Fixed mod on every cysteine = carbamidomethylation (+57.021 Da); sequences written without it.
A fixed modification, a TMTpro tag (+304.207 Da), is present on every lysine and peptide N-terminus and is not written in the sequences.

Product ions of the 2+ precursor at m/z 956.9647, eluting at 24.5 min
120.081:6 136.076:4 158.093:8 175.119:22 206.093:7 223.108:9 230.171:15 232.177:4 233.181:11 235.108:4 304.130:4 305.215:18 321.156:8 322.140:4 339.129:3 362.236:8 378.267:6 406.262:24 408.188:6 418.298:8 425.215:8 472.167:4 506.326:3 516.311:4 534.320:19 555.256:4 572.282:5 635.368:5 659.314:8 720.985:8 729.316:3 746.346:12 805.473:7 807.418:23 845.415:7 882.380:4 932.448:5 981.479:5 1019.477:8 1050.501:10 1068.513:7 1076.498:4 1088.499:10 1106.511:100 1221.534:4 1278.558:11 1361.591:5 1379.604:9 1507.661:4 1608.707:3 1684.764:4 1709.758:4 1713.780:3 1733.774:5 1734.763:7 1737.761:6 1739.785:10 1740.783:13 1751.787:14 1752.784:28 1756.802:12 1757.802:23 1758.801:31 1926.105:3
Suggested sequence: TQTGDSSSVSSFSYR (99%)
Mods: only the fixed ones; Formula: C74[13C]7H126N20[15N]2O31; Theoretical neutral mass: 1911.9135 Da; Mass error: +0.7 ppm; Explained intensity: 60%; Bond coverage: 13 of 14; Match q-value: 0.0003; Species: Rattus norvegicus
Identified fragments: y1 (175.12), y3 (425.22), y4 (572.28), y5 (659.31), y6 (746.35), y7 (845.42), y8 (932.45), y9 (1019.48), y10 (1106.51), y11 (1221.53), y12 (1278.56), y13 (1379.60), y14 (1507.66), b1 (406.26), b2 (534.32), b3 (635.37), b5 (807.42), b7 (981.48), b8 (1068.51), y1-NH3 (158.09), y2-NH3 (321.16), y3-NH3 (408.19), y4-NH3 (555.26), y6-NH3 (729.32), y10-H2O (1088.50), y13-H2O (1361.59), b2-H2O (516.31), b8-H2O (1050.50), a1 (378.27), a2 (506.33), int SF (235.11), int SSF-H2O (304.13), int SSF (322.14), immonium F (120.08), immonium Y (136.08), tag ion (305.22)

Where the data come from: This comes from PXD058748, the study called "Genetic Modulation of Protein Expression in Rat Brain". Species of origin: Rattus norvegicus. Recorded for this sample: material: whole brain. The peptides result from digestion with trypsin. Fragmentation by HCD; spectra measured on Orbitrap Fusion.